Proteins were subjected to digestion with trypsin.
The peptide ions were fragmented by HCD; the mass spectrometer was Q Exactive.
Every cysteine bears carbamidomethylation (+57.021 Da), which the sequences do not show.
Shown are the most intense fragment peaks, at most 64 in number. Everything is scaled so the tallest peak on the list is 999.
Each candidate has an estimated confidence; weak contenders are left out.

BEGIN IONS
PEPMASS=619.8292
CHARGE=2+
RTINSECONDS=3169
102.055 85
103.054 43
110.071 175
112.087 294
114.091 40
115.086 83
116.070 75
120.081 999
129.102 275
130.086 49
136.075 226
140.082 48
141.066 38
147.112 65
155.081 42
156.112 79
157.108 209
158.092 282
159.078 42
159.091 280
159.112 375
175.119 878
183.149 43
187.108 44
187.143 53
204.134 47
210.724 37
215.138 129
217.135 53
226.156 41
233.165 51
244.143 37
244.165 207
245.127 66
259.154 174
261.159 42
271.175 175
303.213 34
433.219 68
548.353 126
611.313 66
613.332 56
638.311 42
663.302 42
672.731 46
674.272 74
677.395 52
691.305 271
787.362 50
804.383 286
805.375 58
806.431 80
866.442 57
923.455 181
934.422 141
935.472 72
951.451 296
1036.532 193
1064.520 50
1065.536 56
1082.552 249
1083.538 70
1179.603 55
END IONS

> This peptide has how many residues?
9 residues in total.

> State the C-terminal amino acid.
It is arginine (R).

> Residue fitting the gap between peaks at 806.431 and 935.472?
The observed gap, 129.041, agrees with the residue mass of glutamate (E), 129.043.

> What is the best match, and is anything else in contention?
RFEEELFLR (firm)

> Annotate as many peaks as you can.
102.055,Imm-E
112.087,Imm-R-17
120.081,Imm-F
157.108,y1-18
158.092,y1-17
175.119,y1
233.165,int. LF-28
261.159,int. LF
271.175,y2-17
433.219,b3
548.353,y4
611.313,parent-17(2+)
663.302,a5
674.272,b5-17
677.395,y5
691.305,b5
787.362,b6-17
804.383,b6
806.431,y6
923.455,a7
934.422,b7-17
935.472,y7
951.451,b7
1064.520,b8
1065.536,y8-17
1082.552,y8

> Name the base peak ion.
The peak at m/z 120.081 comes from Imm-F, that is, the immonium ion of phenylalanine.

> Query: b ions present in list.
b3, b5, b6, b7 and b8.

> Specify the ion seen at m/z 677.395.
m/z 677.395: y5, the last 5 residues (ELFLR), charge 1+.

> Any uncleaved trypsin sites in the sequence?
1 in total, after R1.